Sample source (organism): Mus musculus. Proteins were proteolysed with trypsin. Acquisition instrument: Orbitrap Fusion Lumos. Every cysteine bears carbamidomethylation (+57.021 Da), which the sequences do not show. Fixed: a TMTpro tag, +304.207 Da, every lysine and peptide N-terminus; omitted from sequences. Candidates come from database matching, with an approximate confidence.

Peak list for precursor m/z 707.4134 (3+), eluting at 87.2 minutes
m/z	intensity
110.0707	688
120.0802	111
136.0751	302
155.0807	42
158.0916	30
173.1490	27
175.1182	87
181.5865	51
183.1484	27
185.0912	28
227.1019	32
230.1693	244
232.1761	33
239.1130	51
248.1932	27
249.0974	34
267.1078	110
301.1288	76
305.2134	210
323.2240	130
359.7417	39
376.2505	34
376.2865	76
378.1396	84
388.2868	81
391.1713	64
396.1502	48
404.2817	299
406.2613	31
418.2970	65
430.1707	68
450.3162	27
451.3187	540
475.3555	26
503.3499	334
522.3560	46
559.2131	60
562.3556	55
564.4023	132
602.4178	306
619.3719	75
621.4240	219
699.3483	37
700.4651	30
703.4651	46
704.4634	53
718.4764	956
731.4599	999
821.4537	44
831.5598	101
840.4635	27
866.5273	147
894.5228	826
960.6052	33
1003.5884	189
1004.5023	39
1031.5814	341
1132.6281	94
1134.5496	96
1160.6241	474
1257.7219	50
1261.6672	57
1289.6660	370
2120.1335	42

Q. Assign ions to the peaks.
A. 451.3187 y1, 564.4023 y2, 621.4240 y3, 718.4764 y4, 359.7417 y4²⁺, 831.5598 y5, 960.6052 y6, 404.2817 b1, 503.3499 b2, 602.4178 b3, 731.4599 b4, 894.5228 b5, 1031.5814 b6, 1160.6241 b7, 1289.6660 b8, 700.4651 y4-H2O, 376.2865 a1, 475.3555 a2, 703.4651 a4, 866.5273 a5, 1003.5884 a6, 1132.6281 a7, 1261.6672 a8, 155.0807 int(PG), 239.1130 int(HE-CO), 249.0974 int(HE-H2O), 267.1078 int(HE), 301.1288 int(YH), 378.1396 int(HEE-H2O), 396.1502 int(HEE), 430.1707 int(EYH), 559.2131 int(EYHE), 110.0707 imm H, 136.0751 imm Y, 305.2134 intact tag

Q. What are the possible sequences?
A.
#1 VVVEYHEELPGLK [confident, 99%]

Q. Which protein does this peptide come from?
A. Nuclear cap-binding protein subunit 3 (Ncbp3, Q8BZR9), residues 364 to 376.

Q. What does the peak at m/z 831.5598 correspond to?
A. m/z 831.5598 is y5: the last 5 residues (LPGLK), charge 1+.